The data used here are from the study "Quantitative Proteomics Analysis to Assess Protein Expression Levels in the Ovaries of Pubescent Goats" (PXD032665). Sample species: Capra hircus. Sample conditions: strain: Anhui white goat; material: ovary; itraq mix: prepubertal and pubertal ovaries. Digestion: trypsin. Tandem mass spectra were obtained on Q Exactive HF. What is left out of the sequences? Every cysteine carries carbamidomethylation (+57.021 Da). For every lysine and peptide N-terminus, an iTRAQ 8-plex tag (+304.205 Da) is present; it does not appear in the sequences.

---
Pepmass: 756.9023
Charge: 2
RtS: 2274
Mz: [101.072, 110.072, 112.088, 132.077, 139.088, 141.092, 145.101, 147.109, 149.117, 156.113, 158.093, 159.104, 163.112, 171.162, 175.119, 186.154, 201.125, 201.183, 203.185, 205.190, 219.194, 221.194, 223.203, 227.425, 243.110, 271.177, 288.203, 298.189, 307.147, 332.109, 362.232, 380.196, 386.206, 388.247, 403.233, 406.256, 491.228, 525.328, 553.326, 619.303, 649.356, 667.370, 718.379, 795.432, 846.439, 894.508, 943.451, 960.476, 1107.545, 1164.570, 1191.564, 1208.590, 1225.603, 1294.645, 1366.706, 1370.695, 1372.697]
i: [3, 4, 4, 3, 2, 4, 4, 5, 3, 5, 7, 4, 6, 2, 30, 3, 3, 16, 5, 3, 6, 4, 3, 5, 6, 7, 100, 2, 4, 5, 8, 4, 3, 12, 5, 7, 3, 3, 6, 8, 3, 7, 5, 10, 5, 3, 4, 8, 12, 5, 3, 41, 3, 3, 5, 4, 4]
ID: TFNQVSEDLR
Probability correct: 0.99
Calculated mass: 1511.7887 Da
Explained intensity: 67%
Bond coverage: 8 of 9
Peptide ends: one end was not made by the enzyme
Annotation: y1 175.12, y2 288.20, y3 403.23, y5 619.30, y6 718.38, y7 846.44, y8 960.48, y9 1107.55, b1 406.26, b2 553.33, b3 667.37, b4 795.43, b5 894.51, b8 1225.60, y1-NH3 158.09, y2-NH3 271.18, y3-NH3 386.21, y8-NH3 943.45, b3-H2O 649.36, b8-NH3 1208.59, a2 525.33, NQ internal 243.11, SED internal 332.11, imm Q 101.07, imm R-NH3 112.09